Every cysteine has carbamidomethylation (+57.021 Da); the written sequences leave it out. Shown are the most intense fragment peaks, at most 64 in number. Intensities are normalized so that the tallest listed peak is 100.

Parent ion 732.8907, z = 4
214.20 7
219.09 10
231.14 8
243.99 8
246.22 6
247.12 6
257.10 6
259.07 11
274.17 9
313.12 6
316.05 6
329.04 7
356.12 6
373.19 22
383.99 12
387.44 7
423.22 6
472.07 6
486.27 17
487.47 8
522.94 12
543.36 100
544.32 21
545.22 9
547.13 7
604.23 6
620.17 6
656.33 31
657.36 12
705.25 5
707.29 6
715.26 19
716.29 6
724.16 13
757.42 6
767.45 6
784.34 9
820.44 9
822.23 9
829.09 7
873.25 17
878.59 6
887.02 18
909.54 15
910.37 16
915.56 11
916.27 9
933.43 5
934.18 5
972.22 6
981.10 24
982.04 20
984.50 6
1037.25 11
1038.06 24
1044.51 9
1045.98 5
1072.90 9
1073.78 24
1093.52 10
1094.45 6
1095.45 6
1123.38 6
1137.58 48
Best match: ALQDEEKDDIEEFRLELAQLGIVVR 0.99
Modifications: none
Chemical formula: C128H210N34O44
Calculated monoisotopic mass: 2927.5240 Da
Bonds covered: 13 of 24
Species: Bacillus subtilis
Neutral mass: 2927.534 Da
Interpreted peaks: 257.10 y2-NH3+; 274.17 y2+; 313.12 b3+; 356.12 y3-NH3+; 373.19 y3+; 486.27 y4+; 522.94 b9++; 543.36 y5+; 544.32 y5+ isotope; 656.33 y6+; 657.36 y6+ isotope; 757.42 y13++; 767.45 y7-NH3+; 784.34 y7+; 822.23 y14++; 915.56 y23+++; 916.27 b15++; 981.10 b16++; 1044.51 b9+; 1072.90 b18++

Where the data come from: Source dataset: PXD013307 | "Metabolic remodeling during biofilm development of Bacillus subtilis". Taxon: Bacillus subtilis subsp. subtilis NCIB 3610 = ATCC 6051 = DSM 10. Sample conditions: strain: NCIB 3610; material: pellicle biofilm cells; time: 28 h. Proteolysis was carried out with trypsin. The fragmentation method was HCD. Fragment m/z values are accurate only to about 0.5.